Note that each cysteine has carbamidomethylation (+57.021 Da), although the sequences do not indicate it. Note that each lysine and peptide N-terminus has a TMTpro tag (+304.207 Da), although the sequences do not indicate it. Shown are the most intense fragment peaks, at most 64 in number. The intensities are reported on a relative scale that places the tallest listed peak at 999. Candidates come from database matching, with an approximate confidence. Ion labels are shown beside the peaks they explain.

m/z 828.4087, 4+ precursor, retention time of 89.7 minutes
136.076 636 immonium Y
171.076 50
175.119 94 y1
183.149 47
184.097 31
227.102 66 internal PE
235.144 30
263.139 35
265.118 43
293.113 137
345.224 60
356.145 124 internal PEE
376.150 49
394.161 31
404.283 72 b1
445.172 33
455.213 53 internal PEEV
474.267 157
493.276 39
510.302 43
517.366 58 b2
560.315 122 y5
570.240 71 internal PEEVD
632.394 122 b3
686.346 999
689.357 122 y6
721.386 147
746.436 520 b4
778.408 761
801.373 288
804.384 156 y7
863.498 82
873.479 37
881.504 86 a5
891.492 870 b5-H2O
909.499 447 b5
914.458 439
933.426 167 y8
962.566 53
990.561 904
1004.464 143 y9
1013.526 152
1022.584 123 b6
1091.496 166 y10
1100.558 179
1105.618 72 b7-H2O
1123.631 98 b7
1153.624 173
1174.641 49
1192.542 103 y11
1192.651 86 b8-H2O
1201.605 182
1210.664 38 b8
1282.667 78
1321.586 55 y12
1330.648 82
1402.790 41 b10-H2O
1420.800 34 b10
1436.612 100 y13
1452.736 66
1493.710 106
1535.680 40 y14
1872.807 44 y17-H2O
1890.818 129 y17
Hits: {"VLDNYLTSPLPEEVDETSAEDEGISQR": "99%"}
Mods: only the fixed ones; Formula: C135[13C]7H225N33[15N]2O55; Calculated monoisotopic mass: 3309.6061 Da; Precursor error: -0.1 ppm; Bonds covered: 20 of 26; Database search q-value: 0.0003; Precursor neutral mass: 3309.606 Da

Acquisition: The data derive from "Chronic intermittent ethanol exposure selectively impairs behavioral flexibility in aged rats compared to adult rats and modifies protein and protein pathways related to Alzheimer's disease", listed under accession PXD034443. Species: Rattus norvegicus. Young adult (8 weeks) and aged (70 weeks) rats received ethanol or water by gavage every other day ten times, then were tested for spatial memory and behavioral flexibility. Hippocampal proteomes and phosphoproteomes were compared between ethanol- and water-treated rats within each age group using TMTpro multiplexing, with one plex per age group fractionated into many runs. Conditions of this sample: material: hippocampus; time: aged (70 weeks old at start); tmt mix: ethanol gavage and water gavage rats; fraction: 15. Protease for the digest: trypsin. Acquisition was done on Q Exactive HF.